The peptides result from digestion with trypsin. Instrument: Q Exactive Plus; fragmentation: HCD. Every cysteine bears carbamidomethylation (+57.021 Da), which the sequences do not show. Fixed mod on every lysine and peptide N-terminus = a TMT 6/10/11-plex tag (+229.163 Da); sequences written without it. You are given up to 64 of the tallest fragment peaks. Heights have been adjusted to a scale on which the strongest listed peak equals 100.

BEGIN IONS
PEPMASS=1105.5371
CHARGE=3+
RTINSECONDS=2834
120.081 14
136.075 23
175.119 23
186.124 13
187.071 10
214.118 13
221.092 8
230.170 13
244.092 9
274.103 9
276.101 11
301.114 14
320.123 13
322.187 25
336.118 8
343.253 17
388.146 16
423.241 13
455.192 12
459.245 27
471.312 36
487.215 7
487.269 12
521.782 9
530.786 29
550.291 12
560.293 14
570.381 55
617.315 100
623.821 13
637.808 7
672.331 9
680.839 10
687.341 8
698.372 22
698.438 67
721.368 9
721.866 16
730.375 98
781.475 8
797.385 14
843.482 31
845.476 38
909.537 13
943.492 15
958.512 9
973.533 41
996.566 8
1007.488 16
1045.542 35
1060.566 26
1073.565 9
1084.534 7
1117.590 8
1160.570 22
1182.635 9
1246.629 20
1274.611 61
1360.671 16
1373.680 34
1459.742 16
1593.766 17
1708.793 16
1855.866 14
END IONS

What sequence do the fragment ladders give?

The neutral mass calculated from the precursor m/z 1105.5371 and charge 3+ is 3313.589 Da.

Start at 19.018 (water plus a proton) and follow the y series from the C-terminus:
y1 175.119: +156.101 = R
y2 322.187: +147.068 = F
y3 459.245: +137.058 = H
y4 560.293: +101.048 = T
y5 617.315: +57.022 = G
y7 843.482: +226.167 = perhaps L/I + L/I
y8 958.512: +115.030 = D
y9 1045.542: +87.030 = S
y10 1160.570: +115.028 = D
y11 1274.611: +114.041 = N
y12 1373.680: +99.069 = V
y14 1593.766: +220.086 = a gap consistent with G + Y
y15 1708.793: +115.027 = D
y16 1855.866: +147.073 = F
From the last y ion to the whole peptide (MH+): 1458.73 = a gap (residues unknown)

The b series goes from the N-terminus, and its starting value is a proton (1.007):
b1 343.253: +342.246 = L/I with the terminal +229.16
b2 471.312: +128.059 = Q
b3 570.381: +99.069 = V
b4 698.438: +128.057 = Q
b5 845.476: +147.038 = M(+15.99)
b6 973.533: +128.057 = Q
b7 1060.566: +87.033 = S
b8 1117.590: +57.024 = G
b9 1246.629: +129.039 = E
b10 1360.671: +114.042 = N
b11 1459.742: +99.071 = V

These singly charged ions give only part of the sequence: LQVQM(ox)QSGENVFD[gap 220.086]VNDSD[gap 226.167]GTHFR. I and L are not distinguished.

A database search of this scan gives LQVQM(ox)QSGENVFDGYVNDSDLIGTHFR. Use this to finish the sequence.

220.086: GY, 220.085 by calculation
226.167: LI, 226.168 by calculation
Peptide mass: 3313.588 Da (calculated).

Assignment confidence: very strong
Fragment ions:
120.081	immonium F
136.075	immonium Y
175.119	y1
186.124	internal NV-CO
187.071	internal GE
214.118	internal NV
221.092	internal GY
230.170	tag ion
244.092	internal EN
274.103	internal SGE
276.101	internal QM(ox)
301.114	internal GEN
320.123	internal FDG
322.187	y2
336.118	internal DGY
343.253	b1
388.146	internal SGEN
459.245	y3
471.312	b2
560.293	y4
570.381	b3
617.315	y5
637.808	y11++
687.341	y12++
698.438	b4
781.475	b5-CH4SO
797.385	y14++
843.482	y7
845.476	b5
909.537	b6-CH4SO
958.512	y8
973.533	b6
996.566	b7-CH4SO
1045.542	y9
1060.566	b7
1117.590	b8
1160.570	y10
1182.635	b9-CH4SO
1246.629	b9
1274.611	y11
1360.671	b10
1373.680	y12
1459.742	b11
1593.766	y14
1708.793	y15
1855.866	y16